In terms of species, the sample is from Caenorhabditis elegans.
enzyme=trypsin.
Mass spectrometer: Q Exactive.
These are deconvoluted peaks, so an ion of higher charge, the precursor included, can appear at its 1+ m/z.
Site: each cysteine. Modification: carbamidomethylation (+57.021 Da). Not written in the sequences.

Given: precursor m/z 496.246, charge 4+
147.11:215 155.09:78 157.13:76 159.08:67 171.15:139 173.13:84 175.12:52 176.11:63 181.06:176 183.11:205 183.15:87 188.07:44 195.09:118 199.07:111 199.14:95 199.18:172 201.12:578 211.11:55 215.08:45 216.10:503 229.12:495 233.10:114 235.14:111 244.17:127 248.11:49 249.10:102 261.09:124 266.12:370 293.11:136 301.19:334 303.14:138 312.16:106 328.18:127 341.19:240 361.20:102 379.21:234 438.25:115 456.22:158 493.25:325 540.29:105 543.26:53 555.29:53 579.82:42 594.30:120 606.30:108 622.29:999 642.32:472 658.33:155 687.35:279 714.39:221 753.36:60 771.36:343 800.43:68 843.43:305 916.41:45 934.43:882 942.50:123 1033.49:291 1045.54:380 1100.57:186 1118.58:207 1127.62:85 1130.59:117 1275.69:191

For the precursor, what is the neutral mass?
Neutral mass: 1980.955 Da; formula: (m/z − 1.00728) × 4.

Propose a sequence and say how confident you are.
HQINEVEVVYESVDGHK (prob. 0.99)

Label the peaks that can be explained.
147.11  y1
171.15  int(VV-CO)
195.09  int(GH)
199.14  int(VV)
201.12  int(EV-CO)
211.11  int(EV-H2O)
229.12  int(EV)
248.11  b2-H2O
249.10  b2-NH3
266.12  b2
293.11  int(YE)
303.14  b5-NH3²⁺
328.18  int(VEV)
341.19  y3
361.20  b3-H2O
379.21  b3
456.22  y4
493.25  b4
555.29  y5
594.30  a5
606.30  b10²⁺
622.29  b5
642.32  y6
753.36  y7-H2O
771.36  y7
916.41  y8-H2O
934.43  y8
1033.49  y9

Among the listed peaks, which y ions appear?
y1, y3, y4, y5, y6, y7, y8 and y9.

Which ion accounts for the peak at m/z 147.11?
Identity of m/z 147.11: y1 - the last residue (K), charge 1+.